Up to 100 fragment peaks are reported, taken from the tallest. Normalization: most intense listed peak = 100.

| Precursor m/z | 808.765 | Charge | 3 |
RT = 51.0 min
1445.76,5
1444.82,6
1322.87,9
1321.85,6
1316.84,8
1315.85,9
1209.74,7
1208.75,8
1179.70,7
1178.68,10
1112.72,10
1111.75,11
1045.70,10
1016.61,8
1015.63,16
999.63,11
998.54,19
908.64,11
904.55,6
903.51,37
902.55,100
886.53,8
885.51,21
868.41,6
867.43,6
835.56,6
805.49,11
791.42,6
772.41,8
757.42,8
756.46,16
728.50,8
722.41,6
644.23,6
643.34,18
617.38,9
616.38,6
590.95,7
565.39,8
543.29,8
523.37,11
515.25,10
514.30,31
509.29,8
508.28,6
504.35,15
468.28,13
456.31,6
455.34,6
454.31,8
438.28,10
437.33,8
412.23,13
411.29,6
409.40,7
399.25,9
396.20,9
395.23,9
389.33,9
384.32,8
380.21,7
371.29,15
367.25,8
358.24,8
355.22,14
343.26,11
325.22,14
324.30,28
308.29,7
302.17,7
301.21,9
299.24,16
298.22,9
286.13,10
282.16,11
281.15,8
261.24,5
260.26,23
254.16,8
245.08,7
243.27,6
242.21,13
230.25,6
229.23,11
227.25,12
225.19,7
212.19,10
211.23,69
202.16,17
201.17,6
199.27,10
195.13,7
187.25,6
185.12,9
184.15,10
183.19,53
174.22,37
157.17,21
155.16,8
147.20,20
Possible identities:
1. NSPLILQTIEHYIPGMLDEIK (firm, 99%)
PTMs: none
Elemental formula: C110H178N26O33S
Theoretical neutral mass: 2423.2770 Da
Explained intensity: 35%
Cleavages seen: 15 of 20
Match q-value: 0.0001
Neutral mass: 2423.273 Da
Order not fixed by the main ion series: N1-S2, I5-T8, G15-M16
Annotated peaks: 147.20 y1, 174.22 a2, 202.16 b2, 242.21 y2-H2O, 260.26 y2, 281.15 b3-H2O, 282.16 b3-NH3, 299.24 b3, 371.29 y3-H2O, 389.33 y3, 395.23 b4-NH3, 412.23 b4, 504.35 y4, 617.38 y5, 805.49 y7, 867.43 b8, 902.55 y8, 903.51 y8 13C, 1015.63 y9, 1016.61 y9 13C, 1178.68 y10, 1179.70 y10 13C, 1315.85 y11, 1316.84 y11 13C, 1444.82 y12, 1445.76 y12 13C

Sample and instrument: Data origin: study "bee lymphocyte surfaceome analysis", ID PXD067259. The material is from Apis mellifera. Conditions of this sample: material: hemocytes; extract: cell-surface tryptic shaving peptides. Proteolysis was carried out with trypsin. How were the spectra acquired? On Orbitrap Exploris 240, using HCD. Fragments were measured at unit resolution, so match them within 0.5 m/z.